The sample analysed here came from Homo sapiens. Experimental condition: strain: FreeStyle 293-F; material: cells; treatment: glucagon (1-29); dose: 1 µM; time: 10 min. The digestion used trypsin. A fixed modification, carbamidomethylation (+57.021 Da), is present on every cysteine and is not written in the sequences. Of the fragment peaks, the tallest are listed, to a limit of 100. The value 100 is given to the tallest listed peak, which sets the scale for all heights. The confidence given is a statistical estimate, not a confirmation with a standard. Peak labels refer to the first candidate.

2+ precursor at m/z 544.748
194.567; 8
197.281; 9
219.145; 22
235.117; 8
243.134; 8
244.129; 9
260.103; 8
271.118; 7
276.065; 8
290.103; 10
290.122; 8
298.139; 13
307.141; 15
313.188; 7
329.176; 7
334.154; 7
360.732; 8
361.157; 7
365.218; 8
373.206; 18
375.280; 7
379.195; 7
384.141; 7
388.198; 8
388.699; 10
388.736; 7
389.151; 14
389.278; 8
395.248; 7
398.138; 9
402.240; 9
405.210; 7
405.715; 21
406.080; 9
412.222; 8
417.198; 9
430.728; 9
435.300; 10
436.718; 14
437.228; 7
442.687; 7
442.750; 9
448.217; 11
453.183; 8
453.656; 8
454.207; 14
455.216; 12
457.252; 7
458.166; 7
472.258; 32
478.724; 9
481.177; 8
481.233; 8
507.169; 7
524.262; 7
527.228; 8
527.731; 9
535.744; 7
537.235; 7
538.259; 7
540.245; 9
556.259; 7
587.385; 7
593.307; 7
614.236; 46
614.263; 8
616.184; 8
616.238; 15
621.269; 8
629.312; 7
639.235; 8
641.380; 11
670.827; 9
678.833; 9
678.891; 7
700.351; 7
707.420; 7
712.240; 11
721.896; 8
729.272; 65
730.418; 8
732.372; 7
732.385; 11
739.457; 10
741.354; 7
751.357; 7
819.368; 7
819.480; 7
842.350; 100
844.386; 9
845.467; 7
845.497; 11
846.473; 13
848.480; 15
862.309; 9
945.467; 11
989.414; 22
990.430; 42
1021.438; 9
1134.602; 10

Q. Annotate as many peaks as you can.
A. {"y2 +CK": 307.141, "y3 +F": 454.207, "y4 +C": 614.236, "y5 +D": 729.272, "y6 +L": 842.350, "y7 +F": 989.414, "y2-NH3": 290.122, "y5-NH3": 712.240, "b4-H2O": 457.252, "a2": 219.145, "parent-H2O²⁺": 535.744}

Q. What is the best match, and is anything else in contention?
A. VFLDCFCK (confidence 99%)

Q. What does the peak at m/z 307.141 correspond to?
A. At m/z 307.141: y2, corresponding to the last 2 residues (CK), charge 1+.

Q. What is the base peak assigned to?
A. The ion observed at m/z 842.350 is y6. It represents the last 6 residues (LDCFCK), charge 1+.